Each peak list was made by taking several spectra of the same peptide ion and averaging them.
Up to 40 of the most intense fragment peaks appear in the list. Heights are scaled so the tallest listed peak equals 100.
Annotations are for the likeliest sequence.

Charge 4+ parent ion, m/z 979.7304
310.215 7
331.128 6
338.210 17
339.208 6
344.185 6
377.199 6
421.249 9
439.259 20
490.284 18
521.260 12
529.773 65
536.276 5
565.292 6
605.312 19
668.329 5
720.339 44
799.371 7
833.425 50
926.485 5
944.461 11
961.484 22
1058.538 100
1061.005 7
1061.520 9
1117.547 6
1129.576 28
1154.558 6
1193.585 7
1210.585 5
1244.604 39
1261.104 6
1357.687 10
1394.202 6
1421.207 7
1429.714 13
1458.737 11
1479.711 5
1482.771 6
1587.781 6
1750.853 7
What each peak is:
y(3) +MAR: 377.199
y(4) +L: 490.284
y(5) +D: 605.312
y(6) +D: 720.339
y(7) +I: 833.425
y(8) +Q: 961.484
y(9) +P: 1058.538
y(9)(2+): 529.773
y(10) +A: 1129.576
y(10)(2+): 565.292
y(11) +D: 1244.604
y(12) +I: 1357.687
y(13) +T: 1458.737
y(14) +E: 1587.781
y(15) +Y: 1750.853
y(31)(3+): 1193.585
b(3) +Q[Gln->pyro-Glu]LL: 338.210
b(4) +T: 439.259
b(6) +DN: 668.329
b(7) +M: 799.371
b(13): 1479.711
b(25)(2+): 1429.714
y(8)-NH3: 944.461
y(9)-NH3(2+): 521.260
b(4)-H2O: 421.249
b(5)-H2O: 536.276
a(3): 310.215
internal-TDN: 331.128
internal-PQI: 339.208
internal-ETI: 344.185
What it could be: {"Q[Gln->pyro-Glu]LLTDNMDILHAMKDALMKYETIDAPQIDDLMAR": "99%"}
Modified residues: cyclisation to pyroglutamate on Q1; Molecular formula: C169H275N43O55S4; Theoretical neutral mass: 3914.8927 Da; Protein match: ATP-dependent zinc metalloprotease FtsH (ftsH, P0AAI3); Location: 562-595; Order not shown by the fragments: Q1-L3, D5-N6, D8-M13, K14-K19, M32-R34

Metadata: The biological material was derived from Escherichia coli. The experiment used HCD for fragmentation.